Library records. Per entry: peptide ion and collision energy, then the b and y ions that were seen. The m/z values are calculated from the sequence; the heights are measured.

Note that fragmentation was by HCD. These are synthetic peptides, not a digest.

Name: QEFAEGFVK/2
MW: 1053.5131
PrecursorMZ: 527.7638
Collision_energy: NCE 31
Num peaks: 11
147.113 47 y1
246.181 27 y2
258.108 26 b2
393.250 4 y3
399.213 11 y7^2
405.177 16 b3
450.271 56 y4
579.314 77 y5
650.351 100 y6
797.419 89 y7
926.462 12 y8

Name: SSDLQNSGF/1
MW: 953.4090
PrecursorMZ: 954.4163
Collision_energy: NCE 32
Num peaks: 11
166.086 6 y1
175.071 6 b2
223.108 5 y2
290.098 100 b3
310.140 7 y3
403.182 29 b4
424.183 4 y4
531.241 15 b5
552.241 5 y5
645.284 7 b6
732.316 7 b7

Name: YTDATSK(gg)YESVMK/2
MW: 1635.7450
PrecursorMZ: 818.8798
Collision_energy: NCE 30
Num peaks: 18
147.113 49 y1
265.118 64 b2
278.153 81 y2
377.222 18 y3
380.145 94 b3
451.182 15 b4
464.254 52 y4
593.296 35 y5
593.792 26 y9^2
629.311 14 y10^2
686.824 20 y11^2
737.348 22 y12^2
756.360 98 y6
998.498 50 y7
1085.530 100 y8
1186.577 79 y9
1257.614 34 y10
1372.641 42 y11

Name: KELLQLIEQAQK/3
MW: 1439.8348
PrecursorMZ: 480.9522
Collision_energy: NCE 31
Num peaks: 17
147.113 11 y1
242.660 2 b4^2
258.145 20 b2
275.171 11 y2
306.689 14 b5^2
346.208 23 y3
358.701 5 y6^2
363.231 2 b6^2
371.229 21 b3
474.267 22 y4
484.313 39 b4
603.310 100 y5
612.372 51 b5
716.394 46 y6
725.456 51 b6
829.478 18 y7
838.540 4 b7

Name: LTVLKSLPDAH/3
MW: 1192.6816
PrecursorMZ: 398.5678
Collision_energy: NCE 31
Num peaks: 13
156.077 5 y1
215.139 33 b2
227.114 3 y2
314.207 13 b3
384.206 28 y7^2
439.194 8 y4
440.748 26 y8^2
490.282 10 y9^2
540.806 17 y10^2
555.386 21 b5
639.310 100 y6
767.405 51 y7
880.489 29 y8

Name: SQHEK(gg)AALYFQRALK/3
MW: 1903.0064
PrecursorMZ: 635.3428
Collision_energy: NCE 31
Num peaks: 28
147.113 37 y1
216.098 30 b2
260.197 6 y2
353.157 20 b3
381.735 21 y6^2
398.191 8 b6^2
433.709 29 b7^2
463.266 39 y7^2
482.199 20 b4
487.335 11 y4
490.251 19 b8^2
519.808 10 y8^2
555.327 7 y9^2
615.394 36 y5
711.914 7 y11^2
724.337 14 b5
762.462 98 y6
776.436 30 y12^2
787.397 14 b12^2
795.374 15 b6
822.916 33 b13^2
844.965 96 y13^2
866.411 33 b7
879.458 28 b14^2
925.525 100 y7
979.496 24 b8
1038.609 29 y8
1109.647 10 y9